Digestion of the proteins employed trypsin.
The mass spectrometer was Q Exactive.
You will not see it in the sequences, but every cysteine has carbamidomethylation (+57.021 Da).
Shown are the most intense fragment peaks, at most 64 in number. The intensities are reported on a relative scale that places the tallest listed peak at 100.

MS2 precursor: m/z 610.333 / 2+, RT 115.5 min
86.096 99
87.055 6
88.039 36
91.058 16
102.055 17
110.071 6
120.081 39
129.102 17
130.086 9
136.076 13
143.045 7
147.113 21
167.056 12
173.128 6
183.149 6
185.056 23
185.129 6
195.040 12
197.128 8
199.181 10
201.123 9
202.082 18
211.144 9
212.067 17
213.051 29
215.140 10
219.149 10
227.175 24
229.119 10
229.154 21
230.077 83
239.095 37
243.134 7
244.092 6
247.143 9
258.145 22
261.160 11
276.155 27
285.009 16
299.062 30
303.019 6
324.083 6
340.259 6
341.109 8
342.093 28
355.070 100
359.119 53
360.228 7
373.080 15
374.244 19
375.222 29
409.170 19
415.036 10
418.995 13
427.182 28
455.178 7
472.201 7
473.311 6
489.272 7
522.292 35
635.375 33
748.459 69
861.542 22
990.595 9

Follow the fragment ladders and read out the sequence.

From precursor m/z 610.333 and charge 2+, the neutral mass comes to 1218.651 Da.

y ladder, read from the C-terminal end, beginning with water plus a proton (19.018):
y1 147.113: +128.095 = K
y2 276.155: +129.042 = E
y3 375.222: +99.067 = V
y4 522.292: +147.070 = F
y5 635.375: +113.083 = L/I
y6 748.459: +113.084 = L/I
y7 861.542: +113.083 = L/I
y8 990.595: +129.053 = E
Interval from the last y ion to the full peptide (MH+): 229.06 = a gap that fits D + N (order open)

b ladder from the N-terminus, baseline proton = 1.007:
b2 230.077: +229.070 = a gap that fits D + N (order open)
b3 359.119: +129.042 = E
b4 472.201: +113.082 = L/I

Putting the steps together: {229.070}ELLLFVEK. This is not a full sequence. Leu and Ile weigh the same, so both are written L.

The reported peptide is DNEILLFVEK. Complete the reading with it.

229.070 = DN (calculated 229.070)
The peptide's calculated mass is 1218.650 Da.

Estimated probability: 99%
Peaks accounted for:
147.113 → y1
276.155 → y2
375.222 → y3
522.292 → y4
635.375 → y5
748.459 → y6
861.542 → y7
990.595 → y8
230.077 → b2
359.119 → b3
472.201 → b4
129.102 → y1-H2O
130.086 → y1-NH3
258.145 → y2-H2O
212.067 → b2-H2O
213.051 → b2-NH3
341.109 → b3-H2O
342.093 → b3-NH3
455.178 → b4-NH3
88.039 → a1
202.082 → a2
199.181 → internal-IL-CO
201.123 → internal-VE-CO
215.140 → internal-EI-CO
219.149 → internal-FV-CO
227.175 → internal-IL
229.119 → internal-VE
243.134 → internal-EI
244.092 → internal-NE
247.143 → internal-FV
261.160 → internal-LF
340.259 → internal-ILL
360.228 → internal-LFV
374.244 → internal-LLF
473.311 → internal-LLFV
489.272 → internal-LFVE
86.096 → imm L/I
87.055 → imm N
102.055 → imm E
120.081 → imm F